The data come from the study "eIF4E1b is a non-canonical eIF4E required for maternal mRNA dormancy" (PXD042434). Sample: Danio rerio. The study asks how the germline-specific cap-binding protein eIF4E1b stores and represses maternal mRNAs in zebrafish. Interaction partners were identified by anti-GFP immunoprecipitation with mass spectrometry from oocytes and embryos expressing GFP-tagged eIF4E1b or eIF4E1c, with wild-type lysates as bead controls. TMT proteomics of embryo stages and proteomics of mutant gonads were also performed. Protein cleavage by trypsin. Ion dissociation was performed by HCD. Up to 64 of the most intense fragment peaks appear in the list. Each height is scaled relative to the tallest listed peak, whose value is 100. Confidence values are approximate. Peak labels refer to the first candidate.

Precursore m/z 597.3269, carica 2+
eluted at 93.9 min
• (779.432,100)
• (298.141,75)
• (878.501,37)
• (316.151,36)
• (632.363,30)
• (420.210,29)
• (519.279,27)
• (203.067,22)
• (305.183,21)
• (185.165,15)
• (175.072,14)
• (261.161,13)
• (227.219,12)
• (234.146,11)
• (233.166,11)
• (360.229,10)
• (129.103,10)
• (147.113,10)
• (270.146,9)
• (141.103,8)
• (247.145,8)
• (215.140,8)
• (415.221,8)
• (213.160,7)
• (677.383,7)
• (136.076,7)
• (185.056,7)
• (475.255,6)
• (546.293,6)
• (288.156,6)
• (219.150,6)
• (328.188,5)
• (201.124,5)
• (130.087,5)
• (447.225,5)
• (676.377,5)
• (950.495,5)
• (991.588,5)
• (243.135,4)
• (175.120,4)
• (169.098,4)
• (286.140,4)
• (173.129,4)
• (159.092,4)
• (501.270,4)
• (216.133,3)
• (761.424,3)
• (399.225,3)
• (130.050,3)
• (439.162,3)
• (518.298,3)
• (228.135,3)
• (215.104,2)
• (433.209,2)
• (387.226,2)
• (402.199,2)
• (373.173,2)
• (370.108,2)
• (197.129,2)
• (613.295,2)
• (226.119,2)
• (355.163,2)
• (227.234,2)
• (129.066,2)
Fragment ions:
* 129.10 = y1-H2O
* 130.09 = y1-NH3
* 147.11 = y1
* 173.13 = int SL-CO
* 175.07 = a2
* 185.06 = b2-H2O
* 185.17 = int LV-CO
* 201.12 = int SL
* 203.07 = b2
* 213.16 = int LV
* 215.10 = int VD
* 216.13 = y2-H2O
* 219.15 = int VF-CO
* 233.17 = int FL-CO
* 234.15 = y2
* 247.15 = int VF
* 261.16 = int FL
* 286.14 = int VDA
* 288.16 = a3
* 298.14 = b3-H2O
* 305.18 = y3
* 316.15 = b3
* 328.19 = int LVD
* 360.23 = int LVF
* 373.17 = int VDAS
* 387.23 = a4
* 399.23 = int LVDA
* 402.20 = y4-H2O
* 415.22 = b4
* 420.21 = y4
* 475.26 = int FLVD
* 501.27 = y5-H2O
* 519.28 = y5
* 632.36 = y6
* 761.42 = y7-H2O
* 779.43 = y7
* 878.50 = y8
* 991.59 = y9
Candidates:
#1 DSLVFLVDASK [confident]
Elemental formula: C54H88N12O18
Calculated mass: 1192.6340 Da
Error: +4.4 ppm
Protein: X-ray repair cross-complementing protein 6 isoform X1 (xrcc6, A0AC58GUY6)
Location: 32-42
Order not shown by the fragments: D1-S2